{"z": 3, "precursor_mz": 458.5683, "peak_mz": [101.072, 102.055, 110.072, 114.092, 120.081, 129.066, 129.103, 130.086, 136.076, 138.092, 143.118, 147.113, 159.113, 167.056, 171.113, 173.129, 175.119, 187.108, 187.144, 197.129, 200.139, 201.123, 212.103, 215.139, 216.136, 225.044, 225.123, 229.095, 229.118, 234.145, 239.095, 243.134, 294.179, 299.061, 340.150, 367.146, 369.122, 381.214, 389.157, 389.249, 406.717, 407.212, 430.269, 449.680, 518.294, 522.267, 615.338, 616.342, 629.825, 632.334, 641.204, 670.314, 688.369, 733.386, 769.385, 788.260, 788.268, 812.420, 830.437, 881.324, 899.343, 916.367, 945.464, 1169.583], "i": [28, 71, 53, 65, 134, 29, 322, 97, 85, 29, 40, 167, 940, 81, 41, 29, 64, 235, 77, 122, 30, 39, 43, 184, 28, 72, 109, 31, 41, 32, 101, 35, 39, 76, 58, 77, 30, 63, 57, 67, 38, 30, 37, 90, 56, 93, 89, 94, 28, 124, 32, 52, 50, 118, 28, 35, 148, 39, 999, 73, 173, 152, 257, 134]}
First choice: SVELDPTNEGGKK, 99%
PTMs: none
Monoisotopic mass: 1372.6834 Da
Mass error: -0.3 ppm
Bond coverage: 8 of 12
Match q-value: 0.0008
Order taken from the database: S1-V2, E3-L4, G10-K12
Ion assignments:
ion	m/z
imm(E)	102.055
y1-H2O	129.103
y1-NH3	130.086
y1	147.113
a2	159.113
b2	187.108
internal VE-CO	201.123
internal EL-CO	215.139
internal EL-H2O	225.123
internal VE	229.118
internal EL	243.134
y4	389.249
y8-H2O²⁺	406.717
y8-NH3²⁺	407.212
y5	518.294
y6	632.334
y7	733.386
y8-H2O	812.420
y8	830.437
y9	945.464
y11-H2O	1169.583

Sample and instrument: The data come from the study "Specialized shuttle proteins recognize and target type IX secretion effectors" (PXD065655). The sample was obtained from Flavobacterium johnsoniae. Experimental condition: strain: CJ1827 (streptomycin-resistant derivative of ATCC 17061); material: cell lysate; medium: Casitone Yeast Extract (CYE); extract: anti-GFP co-immunoprecipitation after DSSO cross-linking. enzyme=trypsin. The instrument in this experiment was Q Exactive Plus. Processing: isotope clusters collapsed and converted to charge 1; other peaks left as measured.